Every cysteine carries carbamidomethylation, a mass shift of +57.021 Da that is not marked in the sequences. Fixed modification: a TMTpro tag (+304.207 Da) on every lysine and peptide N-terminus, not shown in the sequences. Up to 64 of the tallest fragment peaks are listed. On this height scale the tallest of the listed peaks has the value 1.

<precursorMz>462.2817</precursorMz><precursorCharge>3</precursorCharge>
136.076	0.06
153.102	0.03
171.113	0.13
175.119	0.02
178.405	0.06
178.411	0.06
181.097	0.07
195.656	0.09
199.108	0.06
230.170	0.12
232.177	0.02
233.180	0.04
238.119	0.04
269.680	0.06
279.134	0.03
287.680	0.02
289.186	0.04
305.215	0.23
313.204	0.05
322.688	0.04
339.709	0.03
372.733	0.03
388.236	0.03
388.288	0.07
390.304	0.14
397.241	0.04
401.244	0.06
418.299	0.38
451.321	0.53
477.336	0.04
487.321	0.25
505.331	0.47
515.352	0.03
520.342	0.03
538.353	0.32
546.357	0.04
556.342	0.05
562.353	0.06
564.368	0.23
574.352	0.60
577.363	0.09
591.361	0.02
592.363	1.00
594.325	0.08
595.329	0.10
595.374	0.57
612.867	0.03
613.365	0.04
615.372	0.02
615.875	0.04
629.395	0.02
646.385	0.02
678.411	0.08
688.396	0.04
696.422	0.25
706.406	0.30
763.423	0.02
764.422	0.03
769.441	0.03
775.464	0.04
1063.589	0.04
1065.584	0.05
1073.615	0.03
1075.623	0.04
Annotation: 451.321 is y1; 538.353 is y2; 269.680 is y2++; 595.374 is y3; 696.422 is y4; 397.241 is y5++; 418.299 is b1; 505.331 is b2; 592.363 is b3; 520.342 is y2-H2O; 577.363 is y3-H2O; 289.186 is y3-H2O++; 678.411 is y4-H2O; 339.709 is y4-H2O++; 775.464 is y5-H2O; 388.236 is y5-H2O++; 487.321 is b2-H2O; 574.352 is b3-H2O; 390.304 is a1; 477.336 is a2; 564.368 is a3; 171.113 is internal PT-CO; 181.097 is internal PT-H2O; 199.108 is internal PT; 305.215 is whole tag
Plausible peptides:
- ISSPTGSK | 99%
Elemental formula: C48[13C]14H107N11[15N]4O19
Calculated monoisotopic mass: 1383.8219 Da
Error: +1.0 ppm
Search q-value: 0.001
Protein match: Prohibitin-2 (PHB2, Q99623)
Protein's organism: Homo sapiens

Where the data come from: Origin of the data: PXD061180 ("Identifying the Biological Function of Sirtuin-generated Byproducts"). This sample is of Homo sapiens origin. The digestion used trypsin. The spectra come from Orbitrap Fusion Lumos, and fragmentation was by HCD.